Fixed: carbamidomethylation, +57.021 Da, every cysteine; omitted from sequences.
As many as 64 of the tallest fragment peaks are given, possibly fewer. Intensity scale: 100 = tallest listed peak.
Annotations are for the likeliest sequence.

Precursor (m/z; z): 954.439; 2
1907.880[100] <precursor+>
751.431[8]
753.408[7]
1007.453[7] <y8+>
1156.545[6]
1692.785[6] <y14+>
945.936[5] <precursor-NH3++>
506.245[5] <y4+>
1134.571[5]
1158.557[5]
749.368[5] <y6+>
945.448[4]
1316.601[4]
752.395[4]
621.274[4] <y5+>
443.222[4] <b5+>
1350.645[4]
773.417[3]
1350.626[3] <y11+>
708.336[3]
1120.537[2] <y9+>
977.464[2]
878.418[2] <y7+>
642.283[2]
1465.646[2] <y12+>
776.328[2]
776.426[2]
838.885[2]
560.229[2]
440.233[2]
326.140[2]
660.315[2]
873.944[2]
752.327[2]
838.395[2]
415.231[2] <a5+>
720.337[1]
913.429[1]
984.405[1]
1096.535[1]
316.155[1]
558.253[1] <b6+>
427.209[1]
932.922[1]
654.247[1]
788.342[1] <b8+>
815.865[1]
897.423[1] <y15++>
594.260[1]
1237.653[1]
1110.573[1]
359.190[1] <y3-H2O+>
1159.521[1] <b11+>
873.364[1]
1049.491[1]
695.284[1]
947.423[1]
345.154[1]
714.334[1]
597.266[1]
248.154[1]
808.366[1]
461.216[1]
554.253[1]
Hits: {"GGTQVDTEIEEKDEETK": "near certain, 99%"}
Bond coverage: 10 of 16 | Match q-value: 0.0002 | Protein: Fibronectin type-III domain-containing protein 3A (FNDC3A, Q9Y2H6) | Location: 244-260 | Organism: Homo sapiens | Order not fixed by the main ion series: Q4-V5, T7-E8, E14-K17

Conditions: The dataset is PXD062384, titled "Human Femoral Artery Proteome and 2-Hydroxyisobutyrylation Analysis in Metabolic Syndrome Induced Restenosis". The sample derives from Homo sapiens. enzyme=trypsin. Source instrument: timsTOF Pro. The peak lists were processed by MaxQuant, which moves fragments of known charge to their 1+ m/z.